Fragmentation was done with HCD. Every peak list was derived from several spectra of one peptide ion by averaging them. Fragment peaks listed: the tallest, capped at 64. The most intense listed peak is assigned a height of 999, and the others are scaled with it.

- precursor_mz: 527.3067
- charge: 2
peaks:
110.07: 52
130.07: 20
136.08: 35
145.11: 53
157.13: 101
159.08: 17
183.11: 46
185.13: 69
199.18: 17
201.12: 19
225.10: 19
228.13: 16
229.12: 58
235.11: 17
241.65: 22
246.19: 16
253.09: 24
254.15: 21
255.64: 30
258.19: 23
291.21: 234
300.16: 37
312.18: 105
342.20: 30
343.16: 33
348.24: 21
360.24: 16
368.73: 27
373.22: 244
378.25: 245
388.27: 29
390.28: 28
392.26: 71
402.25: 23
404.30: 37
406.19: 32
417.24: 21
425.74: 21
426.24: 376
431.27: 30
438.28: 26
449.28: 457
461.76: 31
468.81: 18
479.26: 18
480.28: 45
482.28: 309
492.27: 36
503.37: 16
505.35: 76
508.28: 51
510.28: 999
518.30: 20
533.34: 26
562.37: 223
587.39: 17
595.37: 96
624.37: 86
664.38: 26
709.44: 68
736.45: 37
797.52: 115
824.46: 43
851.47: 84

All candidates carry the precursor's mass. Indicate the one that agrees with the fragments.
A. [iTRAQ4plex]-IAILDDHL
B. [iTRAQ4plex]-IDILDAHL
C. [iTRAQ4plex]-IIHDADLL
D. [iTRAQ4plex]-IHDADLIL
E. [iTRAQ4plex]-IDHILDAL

(E)
Ion types: b and y; matched: 2 for A, 3 for B, 3 for C, 3 for D and 9 for E.

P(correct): 99%
Fragment annotation: immonium H = 110.07; tag ion = 145.11; y2-H2O = 185.13; LD-CO internal = 201.12; DH-CO internal = 225.10; LD internal = 229.12; DH internal = 253.09; b1 = 258.19; y3-H2O = 300.16; b4^2+ = 312.18; ILD internal = 342.20; b5^2+ = 368.73; b2 = 373.22; b6-H2O^2+ = 417.24; b6^2+ = 426.24; b7^2+ = 461.76; DHIL internal = 479.26; a3 = 482.28; b3-H2O = 492.27; b3 = 510.28; precursor-H2O^2+ = 518.30; b5 = 736.45; b6 = 851.47